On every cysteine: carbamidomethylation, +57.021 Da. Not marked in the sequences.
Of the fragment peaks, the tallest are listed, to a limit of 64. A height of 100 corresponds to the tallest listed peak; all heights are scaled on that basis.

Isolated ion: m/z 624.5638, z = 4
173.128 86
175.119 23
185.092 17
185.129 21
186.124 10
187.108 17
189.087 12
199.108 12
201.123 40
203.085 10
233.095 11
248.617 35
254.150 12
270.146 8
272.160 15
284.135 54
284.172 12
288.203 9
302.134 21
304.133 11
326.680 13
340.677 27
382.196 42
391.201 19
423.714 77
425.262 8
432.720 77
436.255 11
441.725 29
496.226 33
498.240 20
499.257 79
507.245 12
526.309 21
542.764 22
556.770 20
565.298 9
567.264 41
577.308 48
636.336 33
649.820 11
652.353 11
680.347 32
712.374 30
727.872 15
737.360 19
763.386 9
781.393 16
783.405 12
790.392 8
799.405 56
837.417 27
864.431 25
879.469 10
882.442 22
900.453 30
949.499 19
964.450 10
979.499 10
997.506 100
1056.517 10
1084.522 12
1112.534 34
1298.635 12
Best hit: RSHDALTTMALSVDPTSGETHLR
Match confidence: high, 99%
Modified residues: none; Chemical formula: C103H171N33O37S; Calculated mass: 2494.2234 Da; Precursor mass error: +1.1 ppm; Intensity explained: 77%; Cleavages seen: 17 of 22; Protein's organism: Aliivibrio salmonicida; Neutral mass: 2494.226 Da
Peak labels:
175.12  y1+
288.20  y2+
425.26  y3+
526.31  y4+
712.37  y6+
799.41  y7+
900.45  y8+
997.51  y9+
499.26  y9++
1112.53  y10+
556.77  y10++
1298.64  y12+
649.82  y12++
496.23  b4+
248.62  b4++
567.26  b5+
284.14  b5++
680.35  b6+
340.68  b6++
781.39  b7+
391.20  b7++
882.44  b8+
441.73  b8++
507.25  b9++
1084.52  b10+
542.76  b10++
979.50  y9-H2O+
763.39  b7-H2O+
382.20  b7-H2O++
864.43  b8-H2O+
432.72  b8-H2O++
498.24  b9-H2O++
652.35  a6+
173.13  int LS-CO
185.13  int AL
187.11  int SV
189.09  int TS
199.11  int PT
201.12  int LS
203.09  int MA
233.10  int TM
254.15  int ALS-H2O
272.16  int ALS
302.13  int SVD
304.13  int TMA

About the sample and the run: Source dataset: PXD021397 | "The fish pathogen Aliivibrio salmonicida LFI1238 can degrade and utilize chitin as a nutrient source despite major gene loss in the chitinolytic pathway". The sample under study is from Aliivibrio salmonicida LFI1238. The proteins underwent trypsin digestion. Note that the data were acquired on Q Exactive with HCD fragmentation.